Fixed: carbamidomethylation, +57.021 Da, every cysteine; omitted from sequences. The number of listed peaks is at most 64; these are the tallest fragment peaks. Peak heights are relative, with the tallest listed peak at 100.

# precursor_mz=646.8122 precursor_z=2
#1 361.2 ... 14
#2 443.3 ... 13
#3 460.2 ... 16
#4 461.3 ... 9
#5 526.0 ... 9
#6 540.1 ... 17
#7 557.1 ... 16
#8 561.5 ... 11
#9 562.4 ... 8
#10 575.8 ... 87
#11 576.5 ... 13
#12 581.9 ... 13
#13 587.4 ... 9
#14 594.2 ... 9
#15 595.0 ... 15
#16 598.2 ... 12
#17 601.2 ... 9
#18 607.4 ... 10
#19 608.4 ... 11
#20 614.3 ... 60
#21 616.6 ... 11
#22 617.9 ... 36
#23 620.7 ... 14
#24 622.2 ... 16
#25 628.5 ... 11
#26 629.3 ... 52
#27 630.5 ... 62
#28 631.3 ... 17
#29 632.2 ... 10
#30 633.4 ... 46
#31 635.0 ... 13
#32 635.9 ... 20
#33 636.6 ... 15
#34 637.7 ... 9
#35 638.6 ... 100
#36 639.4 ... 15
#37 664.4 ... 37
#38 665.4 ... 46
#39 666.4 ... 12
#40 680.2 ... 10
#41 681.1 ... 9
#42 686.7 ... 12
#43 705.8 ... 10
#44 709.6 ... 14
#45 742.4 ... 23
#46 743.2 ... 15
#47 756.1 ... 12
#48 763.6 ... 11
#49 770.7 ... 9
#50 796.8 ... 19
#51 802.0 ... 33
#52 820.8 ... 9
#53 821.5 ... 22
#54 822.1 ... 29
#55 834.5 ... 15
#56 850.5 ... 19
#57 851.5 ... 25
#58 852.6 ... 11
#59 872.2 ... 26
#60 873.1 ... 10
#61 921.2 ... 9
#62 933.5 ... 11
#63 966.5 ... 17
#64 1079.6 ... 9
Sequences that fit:
#1 VDLDWGFVEGR	very high
PTMs: none | Molecular formula: C59H85N15O18 | Calculated monoisotopic mass: 1291.6197 Da
Matched peaks: 629.3 is b_5, 664.4 is y_6, 850.5 is y_7, 460.2 is y_4, 361.2 is y_3, 443.3 is b_4, 607.4 is y_5

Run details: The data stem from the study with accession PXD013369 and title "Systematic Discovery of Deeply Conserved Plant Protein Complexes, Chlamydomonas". The biological material was derived from Chlamydomonas reinhardtii. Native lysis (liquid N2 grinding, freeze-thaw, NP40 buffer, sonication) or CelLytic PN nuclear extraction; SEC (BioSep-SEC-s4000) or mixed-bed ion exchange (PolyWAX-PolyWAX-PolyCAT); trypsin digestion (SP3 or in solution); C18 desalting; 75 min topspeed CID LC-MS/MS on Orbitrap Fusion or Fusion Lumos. Conditions of this sample: run type: fraction series; strain: UTEX 2337 (cell wall-less); material: whole cells; extract: nuclear extract (CelLytic PN kit); method: size exclusion fractionation (BioSep-SEC-s4000), Orbitrap Fusion; fraction: 34. The enzyme used for digestion was trypsin. Fragment m/z values are accurate only to about 0.5.